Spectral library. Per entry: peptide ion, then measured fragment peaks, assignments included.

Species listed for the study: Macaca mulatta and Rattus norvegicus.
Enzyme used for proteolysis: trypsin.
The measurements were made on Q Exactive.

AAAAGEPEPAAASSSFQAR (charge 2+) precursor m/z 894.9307
```text
129.102 / 14.60
141.102 / 2.87 int(PA-CO)
143.081 / 9.15 b_2
155.082 / 2.66
169.097 / 7.64 int(PA)
171.075 / 2.02
175.119 / 9.46 y_1
187.071 / 7.52 int(GE)
198.123 / 2.03
199.107 / 8.63 int(EP-CO)
200.102 / 3.00 int(QA)
201.087 / 2.39
214.118 / 17.61 b_3
226.118 / 8.67
227.103 / 19.13 int(EP)
240.133 / 3.58 int(PAA)
242.113 / 3.57
244.164 / 2.21
257.159 / 2.37 a_4
258.107 / 8.43 int(AGE)
271.139 / 2.85 int(AAAG)
280.128 / 3.05 int(EPA-H2O)
284.123 / 2.47 int(GEP)
285.155 / 7.78 b_4
297.155 / 8.76
298.139 / 3.90 int(EPA)
329.143 / 8.01 int(AAGE)
330.058 / 3.16
342.177 / 9.14 b_5
355.161 / 8.31 int(AGEP)
370.171 / 2.73
382.171 / 3.37
398.203 / 2.45 int(PAAAS)
400.181 / 12.24
426.198 / 8.24
443.224 / 3.63 a_6
453.209 / 3.49 b_6-H2O
468.009 / 3.90
471.218 / 8.49 b_6
521.283 / 2.31 y_4
546.775 / 16.42 y_11^2+
559.691 / 2.25
650.810 / 2.92
695.347 / 2.87 y_6
696.359 / 3.15
697.315 / 2.29 b_8
728.384 / 3.05
781.379 / 12.93
782.374 / 15.84 y_7
853.412 / 12.99 y_8
924.461 / 13.88 y_9
951.516 / 9.11
995.495 / 3.32 y_10
1018.506 / 2.47
1043.502 / 2.54
1044.002 / 9.17
1092.543 / 56.35 y_11
1221.577 / 3.86 y_12
1300.618 / 2.91 y_13-H2O
1318.637 / 100.00 y_13
1320.660 / 3.56
1447.656 / 3.63
1448.702 / 3.67
1504.701 / 10.86 y_15
```
Confidence in the match: near certain

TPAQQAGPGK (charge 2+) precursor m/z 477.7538
```text
70.066 / 100.00 imm P
72.081 / 6.27
74.061 / 17.04 a_1
84.044 / 14.64 imm Q-NH3
84.081 / 42.26 imm K-NH3
86.097 / 12.62
88.039 / 2.75
89.071 / 2.65
101.071 / 8.24 imm Q
102.055 / 2.99
110.071 / 6.78
112.087 / 2.08
127.086 / 5.23 int(GP-CO)
129.102 / 37.84 y_1-H2O
130.086 / 8.94 y_1-NH3
131.081 / 2.30
141.102 / 15.91 int(PA-CO)
147.112 / 20.91 y_1
153.102 / 5.83
155.081 / 8.12 int(GP)
169.097 / 19.20 int(PA)
171.112 / 43.77 a_2
173.128 / 6.14
175.119 / 3.09
183.077 / 5.35
185.091 / 2.89
186.124 / 2.16 y_2-H2O
199.107 / 30.05 b_2
200.103 / 8.09 int(AQ)
204.134 / 9.59 y_2
213.086 / 2.46
234.145 / 2.24
252.133 / 10.71 b_3-H2O
258.144 / 2.23
259.091 / 11.15
270.143 / 11.98 b_3
283.176 / 6.53 y_3-H2O
297.155 / 11.43 int(PAQ)
301.186 / 26.42 y_3
311.134 / 2.50
334.179 / 2.37
340.198 / 2.08 y_4-H2O
358.207 / 32.86 y_4
380.195 / 2.06 b_4-H2O
398.202 / 5.39 b_4
418.718 / 9.92 y_9-NH3^2+
425.212 / 5.55 int(PAQQ)
427.229 / 83.79 y_9^2+
429.244 / 26.93 y_5
459.214 / 2.94
493.233 / 7.16
539.291 / 7.10
540.276 / 16.24 y_6-NH3
557.302 / 18.86 y_6
648.357 / 2.11
654.323 / 5.33 b_7
667.349 / 7.51
668.332 / 19.08 y_7-NH3
685.359 / 23.11 y_7
712.267 / 2.17
739.370 / 2.22 y_8-NH3
756.397 / 62.35 y_8
826.310 / 5.92
853.450 / 10.25 y_9
```
Confidence in the match: near certain